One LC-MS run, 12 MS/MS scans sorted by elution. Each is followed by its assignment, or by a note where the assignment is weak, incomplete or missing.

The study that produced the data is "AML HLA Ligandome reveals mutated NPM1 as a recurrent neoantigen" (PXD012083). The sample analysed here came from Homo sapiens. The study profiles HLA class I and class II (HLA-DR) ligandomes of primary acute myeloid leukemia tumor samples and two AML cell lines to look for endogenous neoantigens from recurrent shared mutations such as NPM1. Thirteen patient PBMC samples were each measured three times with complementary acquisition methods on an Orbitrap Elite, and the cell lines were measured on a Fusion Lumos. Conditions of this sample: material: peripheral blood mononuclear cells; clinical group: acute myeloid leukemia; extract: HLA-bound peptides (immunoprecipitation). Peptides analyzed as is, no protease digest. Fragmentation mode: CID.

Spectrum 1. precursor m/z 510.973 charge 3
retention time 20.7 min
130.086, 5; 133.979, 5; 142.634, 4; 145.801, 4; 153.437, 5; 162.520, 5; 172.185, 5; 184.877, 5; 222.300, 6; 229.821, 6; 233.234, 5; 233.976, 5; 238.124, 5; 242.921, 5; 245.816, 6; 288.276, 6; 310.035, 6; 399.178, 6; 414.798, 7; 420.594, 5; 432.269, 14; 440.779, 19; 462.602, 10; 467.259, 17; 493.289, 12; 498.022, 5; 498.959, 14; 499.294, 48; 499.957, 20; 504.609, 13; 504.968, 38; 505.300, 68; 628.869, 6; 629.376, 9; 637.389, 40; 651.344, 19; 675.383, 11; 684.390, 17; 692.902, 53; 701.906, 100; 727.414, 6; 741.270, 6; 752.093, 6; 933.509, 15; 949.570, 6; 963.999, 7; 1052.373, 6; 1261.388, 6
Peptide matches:
1. KEVKLPGKGKSTMK	90%
Fragment ions: 130.086 is y1-NH3; 432.269 is b8-NH3++; 440.779 is b8++; 467.259 is y9++; 504.968 is prec-H2O+++; 505.300 is prec-NH3+++; 628.869 is y12-NH3++; 629.376 is y12-NH3++ isotope; 637.389 is y12++; 651.344 is y6; 684.390 is b13-NH3++; 692.902 is b13++; 701.906 is y13++; 933.509 is y9

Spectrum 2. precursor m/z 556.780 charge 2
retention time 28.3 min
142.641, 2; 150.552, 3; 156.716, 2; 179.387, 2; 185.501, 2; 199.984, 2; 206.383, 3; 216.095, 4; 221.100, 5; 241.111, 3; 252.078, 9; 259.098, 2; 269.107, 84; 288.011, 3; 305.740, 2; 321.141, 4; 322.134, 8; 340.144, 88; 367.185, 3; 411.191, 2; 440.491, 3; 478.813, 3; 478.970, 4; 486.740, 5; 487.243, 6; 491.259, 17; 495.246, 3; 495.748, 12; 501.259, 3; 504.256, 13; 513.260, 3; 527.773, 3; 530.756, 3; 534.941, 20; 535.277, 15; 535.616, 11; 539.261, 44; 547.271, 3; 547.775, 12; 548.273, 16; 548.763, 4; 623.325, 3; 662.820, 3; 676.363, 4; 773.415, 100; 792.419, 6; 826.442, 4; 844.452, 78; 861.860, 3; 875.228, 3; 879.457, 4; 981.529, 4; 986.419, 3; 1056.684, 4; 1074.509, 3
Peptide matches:
1. MHAPGKGLSQS	99%
Fragment ions: 216.095 is y2-H2O; 241.111 is a2; 269.107 is b2; 321.141 is y3; 322.134 is b3-H2O; 340.144 is b3; 491.259 is y10++; 495.748 is b10-NH3++; 504.256 is b10++; 547.775 is prec-H2O++; 548.273 is prec-H2O++ isotope; 676.363 is y7; 773.415 is y8; 792.419 is b8; 826.442 is y9-H2O; 844.452 is y9; 879.457 is b9

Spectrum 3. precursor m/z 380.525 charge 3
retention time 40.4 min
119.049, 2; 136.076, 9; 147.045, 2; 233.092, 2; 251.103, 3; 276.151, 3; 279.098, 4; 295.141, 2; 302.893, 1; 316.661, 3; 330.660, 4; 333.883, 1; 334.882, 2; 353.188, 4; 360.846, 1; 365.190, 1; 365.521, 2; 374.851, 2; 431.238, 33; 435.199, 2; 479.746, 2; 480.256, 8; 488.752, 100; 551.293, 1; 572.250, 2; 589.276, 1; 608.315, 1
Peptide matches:
1. AAAGGGGFRNVY	60%
Fragment ions: 136.076 is immonium Y; 276.151 is y4++; 374.851 is prec-NH3+++; 479.746 is b11++; 551.293 is y4; 589.276 is b8

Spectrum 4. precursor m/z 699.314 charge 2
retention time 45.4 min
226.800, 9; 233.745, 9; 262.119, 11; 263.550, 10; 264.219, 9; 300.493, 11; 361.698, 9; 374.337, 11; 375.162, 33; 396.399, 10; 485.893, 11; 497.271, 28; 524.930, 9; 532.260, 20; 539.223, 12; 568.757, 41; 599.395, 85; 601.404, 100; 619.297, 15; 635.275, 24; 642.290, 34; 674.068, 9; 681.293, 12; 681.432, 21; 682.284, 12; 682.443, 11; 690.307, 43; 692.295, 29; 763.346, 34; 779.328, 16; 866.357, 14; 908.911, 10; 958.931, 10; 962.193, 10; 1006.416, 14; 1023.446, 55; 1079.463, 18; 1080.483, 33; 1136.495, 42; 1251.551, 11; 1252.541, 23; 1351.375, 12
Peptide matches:
1. NFGGRSSGPYGGGGQ	99%
Fragment ions: 262.119 is b2; 375.162 is y5; 532.260 is b5; 568.757 is y13++; 619.297 is b6; 635.275 is y7; 642.290 is y14++; 690.307 is prec-H2O++; 692.295 is y8; 763.346 is b8; 779.328 is y9; 866.357 is y10; 1023.446 is b10; 1080.483 is b11; 1136.495 is y13; 1251.551 is b14

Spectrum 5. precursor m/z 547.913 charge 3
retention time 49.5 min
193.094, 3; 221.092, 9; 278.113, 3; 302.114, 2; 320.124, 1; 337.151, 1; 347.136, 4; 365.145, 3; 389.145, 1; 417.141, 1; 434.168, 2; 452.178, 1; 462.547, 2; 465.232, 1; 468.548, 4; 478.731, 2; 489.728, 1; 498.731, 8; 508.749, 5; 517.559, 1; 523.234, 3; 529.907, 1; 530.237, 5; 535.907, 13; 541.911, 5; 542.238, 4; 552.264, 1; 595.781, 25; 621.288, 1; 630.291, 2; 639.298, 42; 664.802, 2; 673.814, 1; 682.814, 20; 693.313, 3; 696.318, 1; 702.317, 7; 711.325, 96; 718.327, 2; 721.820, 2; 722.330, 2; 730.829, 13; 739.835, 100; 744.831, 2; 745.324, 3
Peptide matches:
1. YGGSSSSSSYGSGRRF	99%
Fragment ions: 221.092 is b2; 278.113 is b3; 337.151 is a4; 347.136 is b4-H2O; 365.145 is b4; 434.168 is b5-H2O; 452.178 is b5; 465.232 is y8++; 508.749 is y9++; 541.911 is prec-H2O+++; 542.238 is prec-NH3+++; 552.264 is y10++; 595.781 is y11++; 630.291 is y12-H2O++; 639.298 is y12++; 673.814 is y13-H2O++; 682.814 is y13++; 702.317 is y14-H2O++; 711.325 is y14++; 730.829 is y15-H2O++; 739.835 is y15++

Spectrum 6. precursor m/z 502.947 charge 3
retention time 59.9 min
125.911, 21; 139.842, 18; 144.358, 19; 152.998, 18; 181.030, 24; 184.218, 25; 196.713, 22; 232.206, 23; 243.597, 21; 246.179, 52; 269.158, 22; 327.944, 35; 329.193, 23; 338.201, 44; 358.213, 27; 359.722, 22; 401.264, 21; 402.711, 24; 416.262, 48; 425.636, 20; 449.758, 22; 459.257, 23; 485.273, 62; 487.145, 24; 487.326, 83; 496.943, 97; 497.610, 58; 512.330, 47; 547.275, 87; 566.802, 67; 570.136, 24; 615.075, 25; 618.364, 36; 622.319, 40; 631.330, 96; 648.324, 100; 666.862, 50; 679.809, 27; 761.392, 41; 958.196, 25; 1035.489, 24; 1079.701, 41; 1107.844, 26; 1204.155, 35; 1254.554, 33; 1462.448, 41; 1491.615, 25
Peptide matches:
1. NRLKYALTGDEVK	99%
Fragment ions: 246.179 is y2; 329.193 is b5-H2O++; 338.201 is b5++; 496.943 is prec-H2O+++; 512.330 is b4; 547.275 is y5; 566.802 is b10++; 622.319 is b11-H2O++; 631.330 is b11++; 648.324 is y6; 761.392 is y7

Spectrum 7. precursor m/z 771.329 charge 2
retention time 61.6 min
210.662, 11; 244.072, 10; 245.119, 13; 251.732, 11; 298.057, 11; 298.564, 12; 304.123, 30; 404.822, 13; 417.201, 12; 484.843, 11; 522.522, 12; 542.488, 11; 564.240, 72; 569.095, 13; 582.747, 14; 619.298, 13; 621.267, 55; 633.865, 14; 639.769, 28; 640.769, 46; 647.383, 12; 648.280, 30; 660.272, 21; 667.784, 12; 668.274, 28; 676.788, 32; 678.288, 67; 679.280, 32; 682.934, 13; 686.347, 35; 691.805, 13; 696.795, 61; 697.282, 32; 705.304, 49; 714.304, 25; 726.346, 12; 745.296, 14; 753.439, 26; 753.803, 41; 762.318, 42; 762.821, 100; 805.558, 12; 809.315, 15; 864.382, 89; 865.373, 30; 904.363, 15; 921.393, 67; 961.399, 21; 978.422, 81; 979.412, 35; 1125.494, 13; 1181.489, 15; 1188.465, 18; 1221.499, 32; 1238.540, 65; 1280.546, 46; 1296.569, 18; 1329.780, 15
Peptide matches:
1. NFGGSRNMGGPYGGGN	99%
Fragment ions: 304.123 is y4; 564.240 is y6; 619.298 is b6; 621.267 is y7; 639.769 is b13-NH3++; 640.769 is y14++; 648.280 is b13++; 667.784 is b14-H2O++; 668.274 is b14-NH3++; 676.788 is b14++; 678.288 is y8; 696.795 is b15-NH3++; 705.304 is b15++; 714.304 is y15++; 762.318 is prec-H2O++; 762.821 is prec-NH3++; 809.315 is y9; 864.382 is b8; 904.363 is b9-NH3; 921.393 is b9; 961.399 is b10-NH3; 978.422 is b10; 1221.499 is b12-NH3; 1238.540 is b12; 1280.546 is y14

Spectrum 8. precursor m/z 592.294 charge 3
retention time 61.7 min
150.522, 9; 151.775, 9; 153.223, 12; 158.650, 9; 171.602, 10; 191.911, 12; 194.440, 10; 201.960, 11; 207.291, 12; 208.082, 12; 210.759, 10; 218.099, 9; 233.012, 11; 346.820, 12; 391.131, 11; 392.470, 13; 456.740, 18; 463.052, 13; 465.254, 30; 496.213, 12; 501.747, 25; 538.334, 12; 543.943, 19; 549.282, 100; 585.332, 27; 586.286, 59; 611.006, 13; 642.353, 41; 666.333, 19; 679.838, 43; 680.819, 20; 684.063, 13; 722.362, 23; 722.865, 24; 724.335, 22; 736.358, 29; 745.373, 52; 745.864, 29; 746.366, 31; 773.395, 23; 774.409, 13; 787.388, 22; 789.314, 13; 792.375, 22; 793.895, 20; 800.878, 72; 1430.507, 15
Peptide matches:
1. ERMGSGVERMGPAIER	99%
Fragment ions: 456.740 is y8-NH3++; 465.254 is y8++; 501.747 is b9++; 549.282 is y15+++; 585.332 is y5; 586.286 is prec-H2O+++; 642.353 is y6; 679.838 is y13++; 736.358 is b14++; 745.373 is y14++; 773.395 is y7; 792.375 is b15-NH3++; 800.878 is b15++

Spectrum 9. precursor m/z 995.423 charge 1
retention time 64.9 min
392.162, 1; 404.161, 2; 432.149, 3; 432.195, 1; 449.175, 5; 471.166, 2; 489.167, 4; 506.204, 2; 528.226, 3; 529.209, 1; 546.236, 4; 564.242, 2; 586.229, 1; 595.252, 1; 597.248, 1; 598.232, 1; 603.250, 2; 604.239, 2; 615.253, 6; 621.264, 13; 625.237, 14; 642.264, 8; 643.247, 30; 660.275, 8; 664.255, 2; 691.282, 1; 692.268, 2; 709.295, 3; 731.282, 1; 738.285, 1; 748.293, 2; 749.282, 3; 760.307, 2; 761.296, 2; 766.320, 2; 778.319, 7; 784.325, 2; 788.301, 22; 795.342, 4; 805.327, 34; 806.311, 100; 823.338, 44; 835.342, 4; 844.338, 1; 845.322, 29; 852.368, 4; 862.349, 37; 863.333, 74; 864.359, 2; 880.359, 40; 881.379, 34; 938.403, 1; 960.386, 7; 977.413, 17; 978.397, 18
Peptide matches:
1. GGPYGGGNYGP	99%
Fragment ions: 528.226 is b7-H2O; 546.236 is b7; 564.242 is y6; 604.239 is y7-NH3; 621.264 is y7; 642.264 is b8-H2O; 643.247 is b8-NH3; 660.275 is b8; 784.325 is y8; 795.342 is a9; 805.327 is b9-H2O; 806.311 is b9-NH3; 823.338 is b9; 852.368 is a10; 862.349 is b10-H2O; 863.333 is b10-NH3; 864.359 is y9-NH3; 880.359 is b10; 881.379 is y9; 938.403 is y10; 977.413 is prec-H2O; 978.397 is prec-NH3

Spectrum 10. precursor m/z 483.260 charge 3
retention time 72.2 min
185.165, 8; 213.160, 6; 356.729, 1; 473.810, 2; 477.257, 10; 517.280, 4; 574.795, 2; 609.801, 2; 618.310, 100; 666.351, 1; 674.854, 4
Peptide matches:
1. VLSDVLLDDIFAQ	60%
2. VIDVFHKYAKGNG	10%
The fragments do not clearly separate these candidates.
Fragment ions under the best match: 185.165 is a2; 213.160 is b2; 477.257 is prec-H2O+++

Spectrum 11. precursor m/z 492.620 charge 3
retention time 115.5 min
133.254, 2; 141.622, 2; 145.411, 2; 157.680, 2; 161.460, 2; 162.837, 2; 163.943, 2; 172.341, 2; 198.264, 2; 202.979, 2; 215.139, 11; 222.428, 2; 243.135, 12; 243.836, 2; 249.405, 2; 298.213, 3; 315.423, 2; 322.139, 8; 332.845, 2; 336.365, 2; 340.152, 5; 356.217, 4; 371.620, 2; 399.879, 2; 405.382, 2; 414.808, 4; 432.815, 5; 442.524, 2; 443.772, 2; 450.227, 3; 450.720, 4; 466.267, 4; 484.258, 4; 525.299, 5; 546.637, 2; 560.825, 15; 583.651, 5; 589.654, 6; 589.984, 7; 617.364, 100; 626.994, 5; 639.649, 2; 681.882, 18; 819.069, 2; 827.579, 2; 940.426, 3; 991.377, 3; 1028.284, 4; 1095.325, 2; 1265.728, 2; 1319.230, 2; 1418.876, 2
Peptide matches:
1. IELAYEQVAKALK	90%
Fragment ions: 215.139 is a2; 243.135 is b2; 356.217 is b3; 443.772 is y8++; 525.299 is y9++; 560.825 is y10++; 617.364 is y11++; 681.882 is y12++

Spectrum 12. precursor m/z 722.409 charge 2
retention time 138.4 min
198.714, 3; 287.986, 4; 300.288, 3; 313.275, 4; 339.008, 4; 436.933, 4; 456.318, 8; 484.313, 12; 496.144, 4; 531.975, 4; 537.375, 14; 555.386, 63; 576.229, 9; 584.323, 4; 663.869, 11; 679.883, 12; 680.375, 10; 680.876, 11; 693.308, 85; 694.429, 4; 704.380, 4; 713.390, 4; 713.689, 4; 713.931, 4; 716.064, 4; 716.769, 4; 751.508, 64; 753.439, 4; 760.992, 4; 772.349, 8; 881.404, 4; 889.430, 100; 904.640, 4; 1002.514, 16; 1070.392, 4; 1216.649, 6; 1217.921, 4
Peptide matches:
1. VKTLLPVPSFEDV	90%
Fragment ions: 456.318 is internal KTLL; 537.375 is b5-H2O; 555.386 is b5; 576.229 is internal PSFED; 663.869 is b12++; 693.308 is y6; 751.508 is b7; 889.430 is y8; 1002.514 is y9; 1216.649 is y11